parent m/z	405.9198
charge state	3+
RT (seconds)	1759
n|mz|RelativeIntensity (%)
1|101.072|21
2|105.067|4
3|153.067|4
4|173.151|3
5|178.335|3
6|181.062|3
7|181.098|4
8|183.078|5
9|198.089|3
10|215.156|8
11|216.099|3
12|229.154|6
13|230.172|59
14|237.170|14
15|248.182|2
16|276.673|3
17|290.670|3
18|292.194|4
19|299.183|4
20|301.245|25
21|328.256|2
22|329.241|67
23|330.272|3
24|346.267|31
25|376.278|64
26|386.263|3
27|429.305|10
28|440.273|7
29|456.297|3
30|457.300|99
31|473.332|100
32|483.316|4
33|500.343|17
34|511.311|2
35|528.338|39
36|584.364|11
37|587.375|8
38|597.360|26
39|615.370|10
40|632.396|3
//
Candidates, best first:
#1 (tmt)-VQASQPK(tmt) (99%)
PTMs: a TMT 6/10/11-plex tag on the N-terminus and a TMT 6/10/11-plex tag on K7 | Elemental formula: C48[13C]8H96N12[15N]2O15 | Calculated mass: 1214.7389 Da | Error: -1.1 ppm | Explained intensity: 85% | Precursor neutral mass: 1214.738 Da | Stretches of unproven order: none
Ion assignments: {"376.278": "y1", "473.332": "y2", "237.170": "y2(2+)", "329.241": "b1", "457.300": "b2", "528.338": "b3", "615.370": "b4", "584.364": "y3-NH3", "440.273": "b2-NH3", "511.311": "b3-NH3", "597.360": "b4-H2O", "301.245": "a1", "429.305": "a2", "500.343": "a3", "587.375": "a4", "198.089": "int(SQ-H2O)", "216.099": "int(SQ)", "101.072": "imm Q", "230.172": "cleaved tag"}

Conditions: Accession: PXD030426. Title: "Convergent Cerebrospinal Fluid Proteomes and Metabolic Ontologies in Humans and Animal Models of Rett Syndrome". Organisms in this study: Homo sapiens and Rattus norvegicus. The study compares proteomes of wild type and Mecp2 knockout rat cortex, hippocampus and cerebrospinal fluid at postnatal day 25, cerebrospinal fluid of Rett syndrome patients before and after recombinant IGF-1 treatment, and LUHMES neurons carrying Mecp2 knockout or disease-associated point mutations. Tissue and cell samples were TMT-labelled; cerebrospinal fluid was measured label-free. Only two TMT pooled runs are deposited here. Proteins were proteolysed with trypsin. Setup: Orbitrap Fusion Lumos, HCD.